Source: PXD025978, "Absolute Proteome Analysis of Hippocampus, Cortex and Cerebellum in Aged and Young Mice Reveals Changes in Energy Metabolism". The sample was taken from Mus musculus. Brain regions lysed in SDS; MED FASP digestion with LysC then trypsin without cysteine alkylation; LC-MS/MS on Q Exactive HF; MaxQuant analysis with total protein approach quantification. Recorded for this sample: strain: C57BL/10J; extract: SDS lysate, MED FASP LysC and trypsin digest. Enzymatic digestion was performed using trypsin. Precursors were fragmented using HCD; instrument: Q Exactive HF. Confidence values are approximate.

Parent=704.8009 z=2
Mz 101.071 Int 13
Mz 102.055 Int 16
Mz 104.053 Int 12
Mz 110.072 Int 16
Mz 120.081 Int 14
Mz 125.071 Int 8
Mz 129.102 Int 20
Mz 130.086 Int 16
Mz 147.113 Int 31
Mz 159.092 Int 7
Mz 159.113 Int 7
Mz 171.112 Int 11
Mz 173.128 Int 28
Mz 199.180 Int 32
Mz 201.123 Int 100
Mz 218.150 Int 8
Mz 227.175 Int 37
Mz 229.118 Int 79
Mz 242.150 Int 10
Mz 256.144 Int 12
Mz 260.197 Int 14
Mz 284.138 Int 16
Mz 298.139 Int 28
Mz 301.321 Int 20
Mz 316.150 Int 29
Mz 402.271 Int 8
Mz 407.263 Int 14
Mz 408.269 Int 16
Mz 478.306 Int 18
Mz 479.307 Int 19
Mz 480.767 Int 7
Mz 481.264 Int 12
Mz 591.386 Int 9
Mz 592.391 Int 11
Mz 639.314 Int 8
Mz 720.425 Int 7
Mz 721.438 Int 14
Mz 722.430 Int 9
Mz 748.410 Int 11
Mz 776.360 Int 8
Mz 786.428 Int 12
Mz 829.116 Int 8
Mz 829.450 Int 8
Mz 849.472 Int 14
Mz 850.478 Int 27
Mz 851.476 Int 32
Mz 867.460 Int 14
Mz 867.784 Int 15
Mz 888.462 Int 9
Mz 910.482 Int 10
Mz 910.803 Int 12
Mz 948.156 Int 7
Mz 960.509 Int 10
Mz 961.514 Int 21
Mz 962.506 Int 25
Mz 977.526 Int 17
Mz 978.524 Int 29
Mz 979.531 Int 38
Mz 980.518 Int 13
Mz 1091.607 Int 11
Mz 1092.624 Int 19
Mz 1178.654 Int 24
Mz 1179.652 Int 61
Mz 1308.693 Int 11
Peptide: LGSDCMYFLECK
Conf.: 90%
Alternative assignments: none
Modified residues: none
Precursor mass error: -0.0 ppm
Cleavages seen: 3 of 11
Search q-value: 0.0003
Protein match: E3 ubiquitin-protein ligase RNF14 (Rnf14, Q9JI90)
Protein positions: 229-240
Residues the ladder does not order: L1-G2, S3-Y7, F8-C11
Ions assigned: 147.113 (y1), 639.314 (y5), 171.112 (b2), 129.102 (y1-H2O), 130.086 (y1-NH3), 102.055 (imm. E), 104.053 (imm. M), 120.081 (imm. F)